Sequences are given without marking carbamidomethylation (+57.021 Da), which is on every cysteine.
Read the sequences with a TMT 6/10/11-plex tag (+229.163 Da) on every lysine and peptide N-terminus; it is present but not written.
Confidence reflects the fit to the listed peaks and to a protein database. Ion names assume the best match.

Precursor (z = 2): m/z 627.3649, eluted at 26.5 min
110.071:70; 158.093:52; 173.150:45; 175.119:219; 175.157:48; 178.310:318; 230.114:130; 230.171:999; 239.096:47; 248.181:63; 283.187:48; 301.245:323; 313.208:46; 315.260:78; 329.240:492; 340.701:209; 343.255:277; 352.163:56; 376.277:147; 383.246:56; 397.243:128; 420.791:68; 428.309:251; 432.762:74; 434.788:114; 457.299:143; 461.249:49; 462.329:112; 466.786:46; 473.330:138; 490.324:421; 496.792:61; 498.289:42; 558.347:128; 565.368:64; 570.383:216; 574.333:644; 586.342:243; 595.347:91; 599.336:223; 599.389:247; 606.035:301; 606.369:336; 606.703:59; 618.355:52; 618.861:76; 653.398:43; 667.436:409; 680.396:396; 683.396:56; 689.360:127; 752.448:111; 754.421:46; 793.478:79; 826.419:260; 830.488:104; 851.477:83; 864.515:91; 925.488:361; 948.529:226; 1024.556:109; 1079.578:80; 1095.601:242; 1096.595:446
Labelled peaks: 175.119 y1 +R, 461.249 y4 +AQS, 574.333 y5 +L, 689.360 y6 +D, 826.419 y7 +H, 925.488 y8 +V, 329.240 b1 +V, 428.309 b2 +V, 565.368 b3 +H, 680.396 b4 +D, 340.701 b4²⁺, 793.478 b5 +L, 397.243 b5²⁺, 864.515 b6 +A, 432.762 b6²⁺, 496.792 b7²⁺ +Q, 158.093 y1-NH3, 301.245 a1, 618.355 prec-H2O²⁺, 352.163 int VHD, 110.071 immonium H, 230.171 intact tag, 618.861 prec-H2O²⁺ isotope
Leading candidate: VVHDLAQSR
How sure: near certain, 99%
PTMs: only the fixed ones; Measured neutral mass: 1252.715 Da; Residues whose order the peaks leave open: none

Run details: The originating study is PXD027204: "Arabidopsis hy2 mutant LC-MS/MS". The sample was obtained from Arabidopsis thaliana. Conditions of this sample: strain: Col-4; material: seedlings; genotype: wild type; medium: half-strength Murashige and Skoog, 1% sucrose, agar; fraction: 5. For digestion, trypsin was used. The peptide ions were fragmented by HCD; the mass spectrometer was Orbitrap Fusion Lumos.